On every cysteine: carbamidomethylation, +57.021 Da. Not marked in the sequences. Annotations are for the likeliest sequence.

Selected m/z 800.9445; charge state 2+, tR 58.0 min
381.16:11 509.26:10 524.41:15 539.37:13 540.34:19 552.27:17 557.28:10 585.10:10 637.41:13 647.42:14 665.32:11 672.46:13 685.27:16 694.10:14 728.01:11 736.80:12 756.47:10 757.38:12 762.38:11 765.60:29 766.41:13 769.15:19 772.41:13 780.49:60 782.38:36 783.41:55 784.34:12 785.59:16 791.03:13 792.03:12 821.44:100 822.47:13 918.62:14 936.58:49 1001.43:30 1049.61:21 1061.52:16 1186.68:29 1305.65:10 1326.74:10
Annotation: {"540.34": "y(4)", "821.44": "y(7) +PAL", "936.58": "y(8) +D", "1049.61": "y(9) +I", "1186.68": "y(10) +H", "694.10": "y(12)++ +SI", "552.27": "b(5)", "665.32": "b(6) +I", "780.49": "b(7) +D", "1061.52": "b(10) +PAL", "1326.74": "b(12) +HQ", "728.01": "b(13)++ +Q", "647.42": "b(6)-H2O", "762.38": "b(7)-H2O", "524.41": "a(5)", "637.41": "a(6)", "822.47": "y(7) 13C"}
Rank 1: ITSIHIDPALHQQK
How sure: secure
Next best: none in contention
Order not shown by the fragments: I1-T2, S3-I4, P8-L10, H11-Q12

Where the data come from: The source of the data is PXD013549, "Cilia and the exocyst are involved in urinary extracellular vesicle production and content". Organism of origin: Canis lupus familiaris. The proteins underwent trypsin digestion. Spectra were acquired on LTQ Orbitrap Elite. Fragment masses are of low resolution, good to about 0.5 m/z.